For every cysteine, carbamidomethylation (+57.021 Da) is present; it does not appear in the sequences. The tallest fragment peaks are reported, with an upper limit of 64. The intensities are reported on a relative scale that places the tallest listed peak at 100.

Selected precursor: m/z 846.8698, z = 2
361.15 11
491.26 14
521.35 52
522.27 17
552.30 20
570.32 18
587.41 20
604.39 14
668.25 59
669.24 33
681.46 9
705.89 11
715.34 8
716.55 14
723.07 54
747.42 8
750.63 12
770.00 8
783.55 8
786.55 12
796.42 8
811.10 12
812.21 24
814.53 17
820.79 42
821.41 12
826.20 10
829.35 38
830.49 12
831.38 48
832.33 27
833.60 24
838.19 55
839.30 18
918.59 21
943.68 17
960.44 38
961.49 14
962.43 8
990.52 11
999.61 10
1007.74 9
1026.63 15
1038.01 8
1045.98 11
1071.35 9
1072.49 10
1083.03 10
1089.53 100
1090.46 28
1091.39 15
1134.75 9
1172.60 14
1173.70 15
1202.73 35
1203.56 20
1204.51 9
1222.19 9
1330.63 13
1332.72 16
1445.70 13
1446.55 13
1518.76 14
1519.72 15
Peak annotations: 361.15 y3, 521.35 y4, 668.25 y5, 831.38 y6, 960.44 y7, 1089.53 y8, 1202.73 y9, 1330.63 y10, 723.07 y11^2, 796.42 y12^2, 491.26 b4, 604.39 b5, 1172.60 b9, 1332.72 b10, 1518.76 b12, 1072.49 y8-NH3, 587.41 b5-NH3, 715.34 b6-H2O, 838.19 precursor-H2O^2, 522.27 y4 isotope, 669.24 y5 isotope, 832.33 y6 isotope, 961.49 y7 isotope, 1090.46 y8 isotope, 1203.56 y9 isotope, 1519.72 b12 isotope
Best hit: TFNQLEEYFCGER - 99%
Modified residues: only the fixed ones
Elemental formula: C74H105N19O25S
Theoretical neutral mass: 1691.7250 Da
Explained intensity: 58%
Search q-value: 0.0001
Measured neutral mass: 1691.725 Da
Order not fixed by the main ion series: G11-E12

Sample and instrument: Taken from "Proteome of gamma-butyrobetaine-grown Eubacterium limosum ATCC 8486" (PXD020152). Sample: Eubacterium limosum. Cleavage enzyme: trypsin. Analysis was carried out on Orbitrap Fusion. The fragment scans are low resolution (about ±0.5 m/z).